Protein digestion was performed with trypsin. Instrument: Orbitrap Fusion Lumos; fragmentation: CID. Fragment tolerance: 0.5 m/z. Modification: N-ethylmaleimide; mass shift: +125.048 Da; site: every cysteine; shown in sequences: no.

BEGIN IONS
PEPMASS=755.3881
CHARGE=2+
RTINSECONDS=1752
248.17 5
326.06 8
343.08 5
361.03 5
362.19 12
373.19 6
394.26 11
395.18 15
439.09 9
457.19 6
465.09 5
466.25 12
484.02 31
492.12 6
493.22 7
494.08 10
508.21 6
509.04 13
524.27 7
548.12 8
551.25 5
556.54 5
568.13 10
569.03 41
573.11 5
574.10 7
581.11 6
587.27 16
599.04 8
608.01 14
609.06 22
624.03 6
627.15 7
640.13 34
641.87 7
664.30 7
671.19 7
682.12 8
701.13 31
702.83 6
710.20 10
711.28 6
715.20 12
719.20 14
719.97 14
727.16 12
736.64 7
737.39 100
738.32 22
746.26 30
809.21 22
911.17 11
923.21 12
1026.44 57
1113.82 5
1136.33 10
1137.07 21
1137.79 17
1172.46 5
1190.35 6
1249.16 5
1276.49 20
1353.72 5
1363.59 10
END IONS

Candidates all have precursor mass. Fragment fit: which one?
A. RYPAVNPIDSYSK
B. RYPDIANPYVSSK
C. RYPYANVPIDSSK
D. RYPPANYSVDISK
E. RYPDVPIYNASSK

It's A: RYPAVNPIDSYSK.

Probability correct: 0.99
Peak identities: 1026.44 is b9, 569.03 is b5-H2O, 484.02 is y4, 701.13 is b6, 746.26 is precursor-H2O++, 809.21 is y7, 1276.49 is b11, 587.27 is b5, 923.21 is y8, 911.17 is b8, 1363.59 is b12, 599.04 is y5, 581.11 is y5-H2O, 1190.35 is y11, 1172.46 is y11-H2O